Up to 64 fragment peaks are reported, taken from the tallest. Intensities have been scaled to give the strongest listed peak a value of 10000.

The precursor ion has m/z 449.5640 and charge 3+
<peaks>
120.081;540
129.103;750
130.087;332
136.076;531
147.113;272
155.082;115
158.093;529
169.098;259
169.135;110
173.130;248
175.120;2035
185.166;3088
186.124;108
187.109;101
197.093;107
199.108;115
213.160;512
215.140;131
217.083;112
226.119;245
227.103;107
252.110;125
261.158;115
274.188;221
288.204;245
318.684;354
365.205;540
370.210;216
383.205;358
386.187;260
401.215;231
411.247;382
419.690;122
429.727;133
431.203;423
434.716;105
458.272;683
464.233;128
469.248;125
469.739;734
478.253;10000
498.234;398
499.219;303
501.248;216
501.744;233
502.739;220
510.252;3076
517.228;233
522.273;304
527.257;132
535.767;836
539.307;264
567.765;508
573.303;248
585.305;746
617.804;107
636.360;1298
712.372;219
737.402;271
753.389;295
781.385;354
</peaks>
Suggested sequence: LVDPERDM(+15.99)SLR
Confidence in the match: 99%
Alternative assignments: none found
Chemical formula: C55H95N17O20S; Calculated monoisotopic mass: 1345.6660 Da; Precursor mass error: +3.1 ppm; Intensity explained: 64%; Cleavages seen: 5 of 10; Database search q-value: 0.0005; Source protein: Caprin-1 (CAPRIN1, Q14444); Location: 192-202; Protein's organism: Homo sapiens; Precursor neutral mass: 1345.670 Da
Matched peaks:
<peaks>
120.081;540 ?
129.103;750 ?
130.087;332 ?
136.076;531 ?
147.113;272 ?
155.082;115 ?
158.093;529 y1-NH3
169.098;259 ?
169.135;110 ?
173.130;248 ?
175.120;2035 y1
185.166;3088 a2
186.124;108 ?
187.109;101 ?
197.093;107 ?
199.108;115 ?
213.160;512 b2
215.140;131 ?
217.083;112 ?
226.119;245 ?
227.103;107 ?
252.110;125 ?
261.158;115 ?
274.188;221 ?
288.204;245 y2
318.684;354 ?
365.205;540 ?
370.210;216 ?
383.205;358 PER internal
386.187;260 ?
401.215;231 ?
411.247;382 ?
419.690;122 ?
429.727;133 ?
431.203;423 ?
434.716;105 ?
458.272;683 y4-CH4SO
464.233;128 ?
469.248;125 ?
469.739;734 ?
478.253;10000 y8-CH4SO^2+
498.234;398 DPER internal
499.219;303 ?
501.248;216 y8-H2O^2+
501.744;233 y8-NH3^2+
502.739;220 ?
510.252;3076 y8^2+
517.228;233 ?
522.273;304 y4
527.257;132 ?
535.767;836 y9-CH4SO^2+
539.307;264 ?
567.765;508 y9^2+
573.303;248 y5-CH4SO
585.305;746 ?
617.804;107 ?
636.360;1298 ?
712.372;219 ?
737.402;271 ?
753.389;295 ?
781.385;354 ?
</peaks>

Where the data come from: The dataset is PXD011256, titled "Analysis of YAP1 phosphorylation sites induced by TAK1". The origin of the sample is Homo sapiens. Sample details: strain: HEK293T; material: cells; genotype: Flag-YAP with HA-TAK1 overexpression; extract: anti-Flag immunoprecipitate (YAP). Enzyme used for proteolysis: trypsin. Recorded with HCD fragmentation (instrument: LTQ Orbitrap Elite).